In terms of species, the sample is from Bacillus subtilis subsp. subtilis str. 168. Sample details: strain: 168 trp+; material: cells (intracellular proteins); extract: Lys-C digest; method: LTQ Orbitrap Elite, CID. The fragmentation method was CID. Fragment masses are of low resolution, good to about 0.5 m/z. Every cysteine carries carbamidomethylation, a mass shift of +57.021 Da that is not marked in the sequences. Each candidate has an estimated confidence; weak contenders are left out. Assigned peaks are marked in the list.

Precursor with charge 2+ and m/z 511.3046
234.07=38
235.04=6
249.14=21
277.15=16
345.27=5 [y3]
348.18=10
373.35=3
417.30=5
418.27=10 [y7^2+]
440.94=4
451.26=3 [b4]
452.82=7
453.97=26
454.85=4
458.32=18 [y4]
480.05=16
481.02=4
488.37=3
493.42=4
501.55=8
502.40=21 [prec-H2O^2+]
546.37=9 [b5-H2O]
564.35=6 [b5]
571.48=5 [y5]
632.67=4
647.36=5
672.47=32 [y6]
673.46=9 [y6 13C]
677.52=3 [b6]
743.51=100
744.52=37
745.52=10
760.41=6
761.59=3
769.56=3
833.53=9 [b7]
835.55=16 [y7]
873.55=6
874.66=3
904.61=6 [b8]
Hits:
#1 SVYTILRAV: 99%
Mods: none | Mass error: -2.1 ppm | Cleavages seen: 7 of 8 | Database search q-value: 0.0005 | Protein match: Small ribosomal subunit protein uS10 (rpsJ, P21471) | Location: 47-55 | Taxon: Bacillus subtilis | Observed mass: 1020.595 Da | Residues whose order the peaks leave open: S1-V2